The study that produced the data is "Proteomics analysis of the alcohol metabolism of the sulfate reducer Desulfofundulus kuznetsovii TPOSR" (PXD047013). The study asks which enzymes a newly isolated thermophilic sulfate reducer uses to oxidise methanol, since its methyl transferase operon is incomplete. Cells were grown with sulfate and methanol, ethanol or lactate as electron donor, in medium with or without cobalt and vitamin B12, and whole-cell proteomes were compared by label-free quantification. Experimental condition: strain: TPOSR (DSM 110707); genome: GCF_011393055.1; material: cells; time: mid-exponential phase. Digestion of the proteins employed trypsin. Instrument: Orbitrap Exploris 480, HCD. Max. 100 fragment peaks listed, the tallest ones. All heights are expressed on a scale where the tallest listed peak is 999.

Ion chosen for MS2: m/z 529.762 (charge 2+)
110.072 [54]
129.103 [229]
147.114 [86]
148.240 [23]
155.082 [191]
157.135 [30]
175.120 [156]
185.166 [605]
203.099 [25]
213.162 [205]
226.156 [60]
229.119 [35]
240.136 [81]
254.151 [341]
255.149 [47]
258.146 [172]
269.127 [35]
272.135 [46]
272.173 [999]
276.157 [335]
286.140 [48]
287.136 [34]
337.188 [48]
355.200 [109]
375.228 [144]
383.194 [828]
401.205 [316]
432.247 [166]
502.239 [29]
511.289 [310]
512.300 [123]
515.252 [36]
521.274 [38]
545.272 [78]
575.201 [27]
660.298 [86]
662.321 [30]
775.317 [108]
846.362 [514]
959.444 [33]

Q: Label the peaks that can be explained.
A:
* 175.120 = y(1)
* 272.173 = y(2)
* 545.272 = y(5)
* 660.298 = y(6)
* 775.317 = y(7)
* 846.362 = y(8)
* 959.444 = y(9)
* 213.162 = b(2)
* 255.149 = y(2)-NH3
* 185.166 = a(2)

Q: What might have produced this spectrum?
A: VIADDSADPR
P(correct): 99%

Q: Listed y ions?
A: y1, y2, y5, y6, y7, y8 and y9.

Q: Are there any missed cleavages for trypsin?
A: No missed cleavages.